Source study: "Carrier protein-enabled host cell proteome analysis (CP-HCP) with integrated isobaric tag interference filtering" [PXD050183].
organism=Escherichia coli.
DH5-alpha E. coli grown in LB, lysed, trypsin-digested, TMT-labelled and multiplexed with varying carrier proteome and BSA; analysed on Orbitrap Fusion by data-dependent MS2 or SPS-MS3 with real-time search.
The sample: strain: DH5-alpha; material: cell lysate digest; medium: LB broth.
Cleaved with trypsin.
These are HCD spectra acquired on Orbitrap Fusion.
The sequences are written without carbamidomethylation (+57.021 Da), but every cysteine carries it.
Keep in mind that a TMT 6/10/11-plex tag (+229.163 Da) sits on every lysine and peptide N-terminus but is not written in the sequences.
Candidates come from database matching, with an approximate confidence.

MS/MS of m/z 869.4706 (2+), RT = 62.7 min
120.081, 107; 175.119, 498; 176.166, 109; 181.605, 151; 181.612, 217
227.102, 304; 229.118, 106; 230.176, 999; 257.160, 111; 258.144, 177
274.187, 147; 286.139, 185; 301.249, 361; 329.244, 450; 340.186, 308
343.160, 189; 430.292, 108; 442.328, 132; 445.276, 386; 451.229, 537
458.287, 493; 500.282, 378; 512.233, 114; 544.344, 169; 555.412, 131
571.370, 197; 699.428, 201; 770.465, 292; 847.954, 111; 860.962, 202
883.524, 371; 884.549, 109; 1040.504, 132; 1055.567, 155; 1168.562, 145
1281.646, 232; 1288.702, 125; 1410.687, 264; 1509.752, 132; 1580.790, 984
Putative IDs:
  VELQALTTSDFER: 99%
Mods: only the fixed ones; Precursor error: +6.8 ppm; Bond coverage: 7 of 12; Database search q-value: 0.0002; Protein match: ATP-dependent protease ATPase subunit HslU (hslU, P0A6H6); Residues: 330-342; Taxon: Escherichia coli; Precursor neutral mass: 1736.927 Da; Order not fixed by the main ion series: L6-D10, F11-E12
Peak labels: y1 +R 175.12, y3 +FE 451.23, b1 +V 329.24, b2 +E 458.29, b3 +L 571.37, b4 +Q 699.43, b5 +A 770.47, a1 301.25, a2 430.29, p-NH3^2 860.96, immonium F 120.08